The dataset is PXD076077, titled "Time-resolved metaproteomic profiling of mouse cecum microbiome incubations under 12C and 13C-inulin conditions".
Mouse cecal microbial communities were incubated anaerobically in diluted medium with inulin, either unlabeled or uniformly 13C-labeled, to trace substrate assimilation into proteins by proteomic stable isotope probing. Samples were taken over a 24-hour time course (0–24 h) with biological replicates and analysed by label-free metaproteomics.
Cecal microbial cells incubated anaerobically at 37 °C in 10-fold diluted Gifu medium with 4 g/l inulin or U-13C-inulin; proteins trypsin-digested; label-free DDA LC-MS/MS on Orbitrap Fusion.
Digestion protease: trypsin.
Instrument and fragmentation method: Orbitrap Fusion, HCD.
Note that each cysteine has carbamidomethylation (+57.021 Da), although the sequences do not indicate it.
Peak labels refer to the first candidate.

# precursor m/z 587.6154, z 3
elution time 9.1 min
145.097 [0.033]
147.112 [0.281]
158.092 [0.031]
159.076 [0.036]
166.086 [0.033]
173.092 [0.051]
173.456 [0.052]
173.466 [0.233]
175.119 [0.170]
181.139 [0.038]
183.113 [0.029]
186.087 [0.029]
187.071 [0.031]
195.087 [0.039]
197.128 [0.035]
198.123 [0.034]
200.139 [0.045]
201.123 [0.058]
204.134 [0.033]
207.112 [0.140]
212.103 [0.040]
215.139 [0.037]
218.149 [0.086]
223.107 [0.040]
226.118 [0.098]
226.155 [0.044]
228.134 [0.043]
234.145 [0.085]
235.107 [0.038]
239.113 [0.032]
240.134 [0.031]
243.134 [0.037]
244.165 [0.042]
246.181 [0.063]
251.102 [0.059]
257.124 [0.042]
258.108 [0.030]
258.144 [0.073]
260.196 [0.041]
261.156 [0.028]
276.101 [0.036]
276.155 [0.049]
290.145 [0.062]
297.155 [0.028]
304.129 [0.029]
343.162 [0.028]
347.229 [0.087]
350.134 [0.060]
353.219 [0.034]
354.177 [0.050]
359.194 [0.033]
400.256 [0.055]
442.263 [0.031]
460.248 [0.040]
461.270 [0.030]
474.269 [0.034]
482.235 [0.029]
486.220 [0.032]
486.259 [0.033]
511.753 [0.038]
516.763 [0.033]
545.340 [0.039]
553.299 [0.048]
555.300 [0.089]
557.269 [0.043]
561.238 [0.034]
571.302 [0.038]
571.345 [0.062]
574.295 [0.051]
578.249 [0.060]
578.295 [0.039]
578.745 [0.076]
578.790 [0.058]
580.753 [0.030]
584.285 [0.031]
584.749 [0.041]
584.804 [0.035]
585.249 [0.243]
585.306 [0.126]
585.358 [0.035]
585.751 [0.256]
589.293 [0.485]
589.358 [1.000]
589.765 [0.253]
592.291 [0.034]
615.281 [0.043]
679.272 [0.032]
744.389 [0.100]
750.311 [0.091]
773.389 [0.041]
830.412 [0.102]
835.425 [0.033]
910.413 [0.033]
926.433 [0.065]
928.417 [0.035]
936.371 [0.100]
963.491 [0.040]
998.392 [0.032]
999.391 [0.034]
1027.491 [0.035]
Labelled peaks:
147.11 y1
223.11 a2
251.10 b2
258.14 y2-NH3
304.13 b3-H2O
343.16 y6-NH3^2+
460.25 y4
557.27 y5-NH3
561.24 b6-NH3
574.30 y5
578.25 b6
592.29 y11^2+
773.39 y7
830.41 y8
Match: YSAGQAPQQGAQNGQQK
Estimated confidence: highly likely
Mods: none
Molecular formula: C72H113N25O27
Bond coverage: 7 of 16
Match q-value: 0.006
Order not fixed by the main ion series: Y1-S2, A3-A6, P7-Q9, A11-Q12, G14-Q16